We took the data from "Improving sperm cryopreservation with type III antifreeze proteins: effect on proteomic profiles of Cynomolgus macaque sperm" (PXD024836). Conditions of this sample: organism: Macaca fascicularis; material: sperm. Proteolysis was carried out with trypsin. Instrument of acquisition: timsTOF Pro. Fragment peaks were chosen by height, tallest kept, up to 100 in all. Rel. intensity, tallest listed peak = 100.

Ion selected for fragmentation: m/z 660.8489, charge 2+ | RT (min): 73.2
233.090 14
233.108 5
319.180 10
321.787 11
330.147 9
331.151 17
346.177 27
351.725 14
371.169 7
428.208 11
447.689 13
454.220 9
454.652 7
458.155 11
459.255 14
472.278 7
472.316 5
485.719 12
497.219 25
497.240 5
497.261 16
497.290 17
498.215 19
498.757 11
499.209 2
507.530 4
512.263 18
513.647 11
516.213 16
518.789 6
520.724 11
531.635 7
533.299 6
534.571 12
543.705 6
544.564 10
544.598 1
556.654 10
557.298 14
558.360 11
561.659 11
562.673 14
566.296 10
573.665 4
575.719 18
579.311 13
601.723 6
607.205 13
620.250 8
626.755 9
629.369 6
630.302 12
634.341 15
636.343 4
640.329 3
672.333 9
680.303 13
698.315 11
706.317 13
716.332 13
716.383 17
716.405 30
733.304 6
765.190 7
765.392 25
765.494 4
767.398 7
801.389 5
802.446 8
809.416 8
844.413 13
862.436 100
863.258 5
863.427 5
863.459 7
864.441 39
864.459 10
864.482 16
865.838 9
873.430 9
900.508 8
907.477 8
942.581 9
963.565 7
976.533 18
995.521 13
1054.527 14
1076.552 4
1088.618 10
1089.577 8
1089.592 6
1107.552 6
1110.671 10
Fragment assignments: 533.299 -> y4, 634.341 -> y5, 765.392 -> y6, 862.436 -> y7, 1088.618 -> y9, 233.090 -> b2, 346.177 -> b3, 459.255 -> b4, 844.413 -> y7-H2O
Suggested sequence: TMLLPMTWLSK (high)
PTMs: none
Elemental formula: C61H101N13O15S2
Intensity explained: 20%
Backbone bonds with an ion: 6 of 10
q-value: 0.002
Specificity: one end was not made by the enzyme
Residues the ladder does not order: T1-M2, W8-K11